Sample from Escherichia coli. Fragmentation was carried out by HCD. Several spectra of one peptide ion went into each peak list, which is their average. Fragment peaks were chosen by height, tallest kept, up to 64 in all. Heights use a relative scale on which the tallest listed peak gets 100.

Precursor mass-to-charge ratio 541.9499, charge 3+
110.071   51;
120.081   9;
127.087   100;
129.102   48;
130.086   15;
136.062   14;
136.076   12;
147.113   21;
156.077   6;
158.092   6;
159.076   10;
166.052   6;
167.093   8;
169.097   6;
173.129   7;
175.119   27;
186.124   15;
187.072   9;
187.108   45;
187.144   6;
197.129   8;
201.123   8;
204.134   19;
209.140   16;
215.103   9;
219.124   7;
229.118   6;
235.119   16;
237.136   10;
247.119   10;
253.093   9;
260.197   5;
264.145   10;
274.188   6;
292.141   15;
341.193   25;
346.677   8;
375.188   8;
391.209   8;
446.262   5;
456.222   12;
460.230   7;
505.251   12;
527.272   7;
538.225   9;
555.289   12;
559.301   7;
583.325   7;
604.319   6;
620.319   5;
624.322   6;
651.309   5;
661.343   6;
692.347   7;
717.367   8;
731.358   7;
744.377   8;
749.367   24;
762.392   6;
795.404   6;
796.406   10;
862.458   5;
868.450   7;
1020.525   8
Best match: (cam)-PHVNVGTIGHVDHGK
ID confidence: 75%
Next best: PH(cam)VNVGTIGHVDHGK (25%)
Peak annotations under the best match: [(127.087, "a1"), (110.071, "immonium H"), (129.102, "y1-H2O"), (187.108, "y2-NH3"), (341.193, "y3"), (749.367, "y7"), (147.113, "y1"), (204.134, "y2"), (209.140, "int HV-CO"), (292.141, "b2"), (130.086, "y1-NH3"), (186.124, "y2-H2O"), (456.222, "y4"), (555.289, "y5"), (505.251, "b4"), (264.145, "a2"), (237.136, "int HV"), (159.076, "int GT"), (215.103, "int VD"), (253.093, "int DH"), (744.377, "b7-H2O"), (346.677, "y6(2+)"), (375.188, "y7(2+)"), (391.209, "b3"), (1020.525, "y10"), (692.347, "y6"), (731.358, "y7-H2O"), (661.343, "b6"), (604.319, "b5"), (762.392, "b7"), (862.458, "y8")]